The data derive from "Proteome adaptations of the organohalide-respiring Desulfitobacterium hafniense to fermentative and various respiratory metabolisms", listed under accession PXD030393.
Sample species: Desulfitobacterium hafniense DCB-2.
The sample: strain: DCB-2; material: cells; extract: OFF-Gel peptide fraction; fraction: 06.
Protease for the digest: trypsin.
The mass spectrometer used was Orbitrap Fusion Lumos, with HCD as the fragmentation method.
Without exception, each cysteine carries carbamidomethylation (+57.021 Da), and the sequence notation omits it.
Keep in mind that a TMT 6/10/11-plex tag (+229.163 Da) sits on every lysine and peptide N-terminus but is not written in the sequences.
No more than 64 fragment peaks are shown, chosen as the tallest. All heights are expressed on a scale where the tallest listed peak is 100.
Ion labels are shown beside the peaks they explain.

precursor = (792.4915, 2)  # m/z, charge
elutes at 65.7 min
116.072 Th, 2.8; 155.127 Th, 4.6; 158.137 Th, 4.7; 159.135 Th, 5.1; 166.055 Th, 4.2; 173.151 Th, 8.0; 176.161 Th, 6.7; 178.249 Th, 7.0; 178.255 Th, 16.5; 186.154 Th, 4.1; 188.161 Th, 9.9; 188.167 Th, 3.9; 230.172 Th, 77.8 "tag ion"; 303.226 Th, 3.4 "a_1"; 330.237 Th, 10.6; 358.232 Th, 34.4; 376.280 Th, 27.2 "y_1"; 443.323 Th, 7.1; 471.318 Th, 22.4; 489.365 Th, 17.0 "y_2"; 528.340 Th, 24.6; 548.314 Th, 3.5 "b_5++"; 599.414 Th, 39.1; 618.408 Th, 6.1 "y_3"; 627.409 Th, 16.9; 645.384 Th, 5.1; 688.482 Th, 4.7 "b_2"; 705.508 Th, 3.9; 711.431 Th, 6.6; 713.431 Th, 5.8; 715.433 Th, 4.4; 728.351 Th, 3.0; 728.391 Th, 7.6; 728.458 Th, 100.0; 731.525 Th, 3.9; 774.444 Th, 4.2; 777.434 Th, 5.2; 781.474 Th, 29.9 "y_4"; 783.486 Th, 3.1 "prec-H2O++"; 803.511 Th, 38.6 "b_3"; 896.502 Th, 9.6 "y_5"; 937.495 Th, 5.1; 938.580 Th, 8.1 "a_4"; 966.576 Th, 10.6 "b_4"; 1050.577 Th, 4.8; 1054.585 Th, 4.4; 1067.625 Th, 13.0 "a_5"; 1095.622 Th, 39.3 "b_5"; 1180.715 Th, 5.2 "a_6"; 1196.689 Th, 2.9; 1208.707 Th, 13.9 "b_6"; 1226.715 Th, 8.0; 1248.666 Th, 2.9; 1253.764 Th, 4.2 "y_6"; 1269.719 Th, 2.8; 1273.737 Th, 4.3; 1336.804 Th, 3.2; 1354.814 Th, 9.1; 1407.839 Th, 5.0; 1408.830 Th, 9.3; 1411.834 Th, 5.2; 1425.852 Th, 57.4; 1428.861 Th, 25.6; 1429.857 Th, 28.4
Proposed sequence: TKDYEIK
Est. probability: 0.99
Modified residues: only the fixed ones
Monoisotopic mass: 1582.9539 Da
Error: +9.2 ppm
Intensity explained: 36%
Cleavages seen: 6 of 6
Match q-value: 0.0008
Species: Desulfitobacterium hafniense
Measured neutral mass: 1582.968 Da
Order taken from the database: none